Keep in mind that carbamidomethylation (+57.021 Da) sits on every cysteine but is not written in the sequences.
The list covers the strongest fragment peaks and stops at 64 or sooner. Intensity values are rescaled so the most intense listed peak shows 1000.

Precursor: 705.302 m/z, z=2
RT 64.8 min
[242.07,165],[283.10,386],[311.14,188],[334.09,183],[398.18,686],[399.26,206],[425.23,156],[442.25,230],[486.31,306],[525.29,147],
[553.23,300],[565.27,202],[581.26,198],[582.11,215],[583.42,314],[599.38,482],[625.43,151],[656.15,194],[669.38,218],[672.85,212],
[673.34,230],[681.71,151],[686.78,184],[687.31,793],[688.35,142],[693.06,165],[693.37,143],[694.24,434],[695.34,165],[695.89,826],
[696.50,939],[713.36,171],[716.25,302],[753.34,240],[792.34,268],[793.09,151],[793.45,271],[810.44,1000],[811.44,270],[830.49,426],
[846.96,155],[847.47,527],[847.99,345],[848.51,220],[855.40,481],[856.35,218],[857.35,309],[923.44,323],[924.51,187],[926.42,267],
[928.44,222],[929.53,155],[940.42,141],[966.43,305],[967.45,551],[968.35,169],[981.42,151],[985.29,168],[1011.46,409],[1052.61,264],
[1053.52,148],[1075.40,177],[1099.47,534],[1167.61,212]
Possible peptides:
#1 YFNQYETDMAK (confidence 99%)
Calculated monoisotopic mass: 1408.5969 Da
Bonds covered: 5 of 10
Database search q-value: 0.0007
Source protein: Uncharacterized protein (AB1Y20_000722, A0AB34K5L2)
Taxon: Prymnesium parvum
Residues the ladder does not order: Y1-F2, T7-K11
Annotation:
  283.10 a2
  311.14 b2
  425.23 b3
  525.29 a4
  553.23 b4
  565.27 y5
  694.24 y6
  695.34 y6 isotope
  696.50 prec-H2O^2
  716.25 b5
  857.35 y7
  928.44 b7-H2O
  929.53 b7-H2O isotope
  985.29 y8
  1099.47 y9

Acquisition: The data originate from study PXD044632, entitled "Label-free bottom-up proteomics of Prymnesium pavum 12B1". Sample: Prymnesium parvum. Experimental condition: strain: 12B1; material: lyophilized cell pellet; extract: tryptic peptides (urea/SDS lysate). Proteins were cut into peptides with trypsin. The peptide ions were fragmented by CID; the mass spectrometer was Orbitrap Fusion. Low-resolution MS/MS; allow 0.5 m/z on fragment masses.